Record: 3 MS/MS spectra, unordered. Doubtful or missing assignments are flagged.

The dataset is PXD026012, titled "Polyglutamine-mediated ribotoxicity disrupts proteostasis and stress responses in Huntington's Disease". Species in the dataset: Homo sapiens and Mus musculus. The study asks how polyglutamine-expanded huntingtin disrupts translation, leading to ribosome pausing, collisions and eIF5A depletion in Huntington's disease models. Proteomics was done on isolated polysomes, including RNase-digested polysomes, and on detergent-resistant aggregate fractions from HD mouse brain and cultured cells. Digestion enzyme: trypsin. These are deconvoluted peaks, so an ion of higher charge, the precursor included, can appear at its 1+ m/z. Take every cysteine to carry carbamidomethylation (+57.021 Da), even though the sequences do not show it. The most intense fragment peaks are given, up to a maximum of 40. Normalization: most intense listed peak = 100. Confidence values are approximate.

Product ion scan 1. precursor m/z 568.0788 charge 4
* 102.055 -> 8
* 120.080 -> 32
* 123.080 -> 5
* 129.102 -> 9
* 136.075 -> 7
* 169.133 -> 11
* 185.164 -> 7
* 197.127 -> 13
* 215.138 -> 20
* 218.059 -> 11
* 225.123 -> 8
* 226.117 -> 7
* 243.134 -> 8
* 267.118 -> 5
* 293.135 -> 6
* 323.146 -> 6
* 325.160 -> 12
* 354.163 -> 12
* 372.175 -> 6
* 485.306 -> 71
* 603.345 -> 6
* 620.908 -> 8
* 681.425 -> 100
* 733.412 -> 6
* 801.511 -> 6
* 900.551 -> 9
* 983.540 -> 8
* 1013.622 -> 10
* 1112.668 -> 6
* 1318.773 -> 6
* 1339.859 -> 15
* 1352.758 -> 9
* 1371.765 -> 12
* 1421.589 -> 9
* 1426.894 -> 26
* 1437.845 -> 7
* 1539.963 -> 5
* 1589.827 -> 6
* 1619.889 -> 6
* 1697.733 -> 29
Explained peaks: 1426.894 (y13); 1339.859 (y12); 197.127 (y5+++); 218.059 (b2); 129.102 (y1-H2O); 620.908 (y11++); 102.055 (imm E); 801.511 (y7); 1539.963 (y14)
Hits:
* GCIVDANLSVLNLVIVKKGEK (90%)
Theoretical neutral mass: 2268.2875 Da; Error: -0.6 ppm; Explained intensity: 18%; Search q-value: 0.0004

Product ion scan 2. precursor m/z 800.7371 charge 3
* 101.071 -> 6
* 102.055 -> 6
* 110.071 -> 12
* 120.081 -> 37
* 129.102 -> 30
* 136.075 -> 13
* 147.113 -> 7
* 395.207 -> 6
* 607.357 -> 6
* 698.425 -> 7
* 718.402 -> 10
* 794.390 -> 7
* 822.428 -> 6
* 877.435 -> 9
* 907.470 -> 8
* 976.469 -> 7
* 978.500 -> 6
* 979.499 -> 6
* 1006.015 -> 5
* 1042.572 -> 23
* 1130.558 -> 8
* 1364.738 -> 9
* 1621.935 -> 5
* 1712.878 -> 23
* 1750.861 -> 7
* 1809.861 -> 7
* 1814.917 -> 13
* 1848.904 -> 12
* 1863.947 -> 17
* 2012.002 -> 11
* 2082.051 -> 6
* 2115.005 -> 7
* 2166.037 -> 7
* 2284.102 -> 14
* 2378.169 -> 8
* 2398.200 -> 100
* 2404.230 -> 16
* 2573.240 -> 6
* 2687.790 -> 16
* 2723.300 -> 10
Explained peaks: 120.081 (imm F); 129.102 (y1-H2O); 1863.947 (y15); 1750.861 (y14); 147.113 (y1); 698.425 (y6); 2082.051 (y17); 101.071 (imm Q); 1006.015 (y16++)
Hits:
* FGNAFLNRFM(ox)CSQLPNQVLK (90%)
Theoretical neutral mass: 2399.1878 Da; Error: +0.7 ppm; Explained intensity: 24%; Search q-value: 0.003

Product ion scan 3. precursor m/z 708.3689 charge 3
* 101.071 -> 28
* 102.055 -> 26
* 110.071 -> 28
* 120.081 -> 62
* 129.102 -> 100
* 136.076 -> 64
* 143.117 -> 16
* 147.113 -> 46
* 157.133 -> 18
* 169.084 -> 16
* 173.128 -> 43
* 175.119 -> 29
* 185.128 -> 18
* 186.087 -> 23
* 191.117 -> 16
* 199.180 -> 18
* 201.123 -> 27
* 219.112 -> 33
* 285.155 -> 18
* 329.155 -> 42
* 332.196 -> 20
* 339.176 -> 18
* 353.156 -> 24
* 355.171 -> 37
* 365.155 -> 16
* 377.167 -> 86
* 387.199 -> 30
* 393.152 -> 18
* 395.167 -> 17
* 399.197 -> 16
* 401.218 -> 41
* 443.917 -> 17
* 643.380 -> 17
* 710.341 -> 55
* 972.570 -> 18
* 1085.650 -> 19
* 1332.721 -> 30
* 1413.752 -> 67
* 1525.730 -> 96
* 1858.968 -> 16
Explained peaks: 129.102 (y1-H2O); 1525.730 (y13); 136.076 (imm Y); 120.081 (imm F); 147.113 (y1); 401.218 (y7-NH3++); 101.071 (imm Q); 186.087 (b2); 285.155 (b3)
Hits:
* NAVITVPAYFNDSQRQATK (45%)
* another sequence or form (55%)